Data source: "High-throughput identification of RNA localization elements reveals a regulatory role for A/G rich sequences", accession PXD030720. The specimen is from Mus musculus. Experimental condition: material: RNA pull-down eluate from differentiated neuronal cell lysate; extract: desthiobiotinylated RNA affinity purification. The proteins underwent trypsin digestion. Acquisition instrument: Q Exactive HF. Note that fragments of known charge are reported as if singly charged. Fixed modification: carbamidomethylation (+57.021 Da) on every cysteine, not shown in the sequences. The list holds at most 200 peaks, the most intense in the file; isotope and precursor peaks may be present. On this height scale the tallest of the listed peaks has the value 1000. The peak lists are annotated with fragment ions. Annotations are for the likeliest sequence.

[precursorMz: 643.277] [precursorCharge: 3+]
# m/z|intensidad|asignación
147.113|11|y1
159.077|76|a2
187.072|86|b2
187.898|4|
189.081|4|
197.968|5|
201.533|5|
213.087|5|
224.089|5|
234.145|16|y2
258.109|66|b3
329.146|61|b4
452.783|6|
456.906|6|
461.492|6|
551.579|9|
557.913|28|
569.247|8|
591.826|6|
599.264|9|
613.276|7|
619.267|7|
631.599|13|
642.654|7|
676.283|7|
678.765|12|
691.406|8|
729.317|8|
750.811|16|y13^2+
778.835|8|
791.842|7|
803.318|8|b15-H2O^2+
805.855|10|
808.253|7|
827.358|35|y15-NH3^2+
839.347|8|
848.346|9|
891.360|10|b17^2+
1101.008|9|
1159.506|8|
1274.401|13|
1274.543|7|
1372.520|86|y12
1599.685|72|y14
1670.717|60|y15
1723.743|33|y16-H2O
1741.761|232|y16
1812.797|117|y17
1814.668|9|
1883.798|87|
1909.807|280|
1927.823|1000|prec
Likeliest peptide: DAAAVKPTENNEEESASK, carrying a calcium ion in place of two protons (+37.947 Da) at an undetermined site (40%) or other (60%)
Precursor neutral mass: 1926.809 Da